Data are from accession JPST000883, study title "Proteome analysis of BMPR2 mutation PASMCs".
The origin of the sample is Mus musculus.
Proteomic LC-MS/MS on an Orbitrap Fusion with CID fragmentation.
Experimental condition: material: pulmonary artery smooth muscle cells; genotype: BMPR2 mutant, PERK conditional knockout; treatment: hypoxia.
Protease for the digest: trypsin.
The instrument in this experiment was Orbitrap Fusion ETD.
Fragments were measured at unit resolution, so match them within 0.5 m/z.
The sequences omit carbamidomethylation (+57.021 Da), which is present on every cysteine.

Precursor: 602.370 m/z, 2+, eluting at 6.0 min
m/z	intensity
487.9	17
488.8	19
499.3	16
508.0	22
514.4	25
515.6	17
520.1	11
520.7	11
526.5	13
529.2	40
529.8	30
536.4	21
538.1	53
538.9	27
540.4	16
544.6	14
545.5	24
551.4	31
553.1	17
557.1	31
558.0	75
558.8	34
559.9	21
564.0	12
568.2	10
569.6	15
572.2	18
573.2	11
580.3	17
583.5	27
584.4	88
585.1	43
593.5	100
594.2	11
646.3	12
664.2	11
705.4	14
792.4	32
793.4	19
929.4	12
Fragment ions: 499.3 y4+, 593.5 precursor-H2O++, 705.4 b7+, 792.4 y7+, 793.4 y7+ isotope, 929.4 b9+
Top candidate: AVLKGVHSHKK
Probability: 75%
Alternative assignments: KAVLKGVHSHK (prob. 20%)
The fragments do not clearly separate these candidates.
Observed mass: 1202.725 Da